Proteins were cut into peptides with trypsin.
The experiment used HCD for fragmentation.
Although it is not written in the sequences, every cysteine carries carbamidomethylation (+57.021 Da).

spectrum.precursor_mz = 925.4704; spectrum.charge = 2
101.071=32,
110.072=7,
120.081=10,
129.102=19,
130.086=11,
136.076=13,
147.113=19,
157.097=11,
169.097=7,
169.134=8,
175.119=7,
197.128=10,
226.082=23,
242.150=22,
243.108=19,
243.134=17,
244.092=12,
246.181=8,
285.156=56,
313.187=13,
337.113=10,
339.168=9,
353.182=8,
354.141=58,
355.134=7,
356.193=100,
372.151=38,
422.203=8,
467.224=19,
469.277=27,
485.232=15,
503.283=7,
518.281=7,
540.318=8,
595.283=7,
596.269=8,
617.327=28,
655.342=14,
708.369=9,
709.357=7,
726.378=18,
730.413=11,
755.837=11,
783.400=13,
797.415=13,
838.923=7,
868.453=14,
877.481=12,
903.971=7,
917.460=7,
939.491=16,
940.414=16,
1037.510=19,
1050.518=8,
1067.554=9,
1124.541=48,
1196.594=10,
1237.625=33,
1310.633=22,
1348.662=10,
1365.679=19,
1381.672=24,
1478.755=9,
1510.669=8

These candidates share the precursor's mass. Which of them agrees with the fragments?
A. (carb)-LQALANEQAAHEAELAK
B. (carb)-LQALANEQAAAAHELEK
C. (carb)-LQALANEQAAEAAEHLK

Candidate B, (carb)-LQALANEQAAAAHELEK.

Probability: 90%
Peak annotations: 101.071 = Imm-Q, 110.072 = Imm-H, 129.102 = a1, 130.086 = y1-NH3, 147.113 = y1, 157.097 = b1, 243.134 = int(EL), 285.156 = b2, 313.187 = int(QAL), 339.168 = b3-NH3, 356.193 = b3, 469.277 = b4, 518.281 = y4, 540.318 = b5, 655.342 = y5, 708.369 = y6-H2O, 709.357 = y6-NH3, 726.378 = y6, 783.400 = b7, 797.415 = y7, 838.923 = y16-NH3^2, 868.453 = y8, 939.491 = y9, 1050.518 = y10-NH3, 1067.554 = y10, 1196.594 = y11, 1310.633 = y12, 1381.672 = y13
Likely also present: ENQLQLSCFINQEVK/2 at m/z 925.46, with 244.092 = b2, 246.181 = y2, 372.151 = b3, 485.232 = b4, 503.283 = y4, 617.327 = y5, 730.413 = y6, 877.481 = y7, 1037.510 = y8, 1124.541 = y9, 1237.625 = y10, 1365.679 = y11